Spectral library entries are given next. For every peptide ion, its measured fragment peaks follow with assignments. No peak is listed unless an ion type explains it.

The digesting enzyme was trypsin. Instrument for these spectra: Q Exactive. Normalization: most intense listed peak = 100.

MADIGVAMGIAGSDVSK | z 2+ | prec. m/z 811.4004
(1191.602, 25) y13
(1134.577, 6) y12
(1035.508, 68) y11
(964.471, 34) y10
(833.440, 40) y9
(776.411, 5) y8
(663.330, 57) y7
(592.295, 33) y6
(535.275, 4) y5
(488.219, 13) b5
(448.238, 6) y4
(373.191, 5) int AMGI
(359.173, 3) int GVAM
(357.176, 5) int ADIG
(341.221, 3) int IGVA
(333.213, 10) y3
(331.124, 10) int AGSD
(318.112, 100) b3
(286.139, 14) int DIG
(270.181, 5) int IGV
(260.108, 4) int AMG
(260.085, 3) int GSD
(242.150, 4) int GIA
(242.077, 3) int GSD-H2O
(234.145, 24) y2
(229.118, 5) int DI
(228.134, 9) int GVA
(216.134, 3) y2-H2O
(203.085, 31) b2
(201.123, 25) int DI-CO
(189.070, 4) int MG
(187.109, 2) int VS
(175.090, 24) a2
(171.113, 5) int IG
(161.074, 2) int MG-CO
(157.097, 3) int GV
How sure: confident, 99%

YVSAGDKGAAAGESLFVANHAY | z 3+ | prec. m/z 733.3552
(1021.523, 4) y9
(991.490, 4) b11
(917.449, 4) y8-NH3
(849.411, 4) b9
(821.392, 27) y7
(675.333, 3) y13²⁺
(674.320, 16) y6
(657.301, 4) y6-NH3
(575.259, 20) y5
(558.230, 4) y5-NH3
(516.242, 3) b12-NH3²⁺
(504.220, 11) y4
(422.215, 2) int VANH
(394.183, 11) int ANHA
(390.177, 25) y3
(350.172, 4) b3
(348.192, 3) int SLF
(328.200, 2) int KGAA
(323.146, 26) int ANH
(271.141, 2) int GAAA
(263.139, 22) b2
(245.133, 2) b2-H2O
(235.144, 100) a2
(200.103, 3) int GAA
(182.081, 3) y1
How sure: confident, 99%

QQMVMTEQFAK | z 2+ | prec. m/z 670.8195
(1105.486, 7) b9-H2O
(1084.515, 29) y9
(958.406, 38) b8-H2O
(953.474, 41) y8
(854.407, 100) y7
(836.391, 12) y7-H2O
(830.352, 17) b7-H2O
(723.366, 37) y6
(622.317, 18) y5
(604.305, 8) y5-H2O
(506.224, 9) int TEQF
(493.276, 20) y4
(490.198, 14) int MTEQ
(476.251, 21) y4-NH3
(475.265, 11) y4-H2O
(470.210, 15) b4-NH3
(469.223, 26) b4-H2O
(461.207, 6) int VMTE
(388.164, 8) b3
(371.137, 79) b3-NH3
(370.153, 26) b3-H2O
(365.219, 31) y3
(359.154, 23) int TEQ
(347.171, 8) int QFA
(260.106, 6) int QM
(258.108, 8) int EQ
(257.124, 14) b2
(240.097, 95) b2-NH3
(239.114, 57) b2-H2O
(233.094, 13) int MT
(231.117, 15) int MV
(231.097, 8) int TE
(218.150, 23) y2
(215.085, 6) int MT-H2O
(213.087, 6) int TE-H2O
(205.100, 6) int MT-CO
(203.121, 22) int MV-CO
(201.123, 5) y2-NH3
(200.139, 4) y2-H2O
How sure: confident, 99%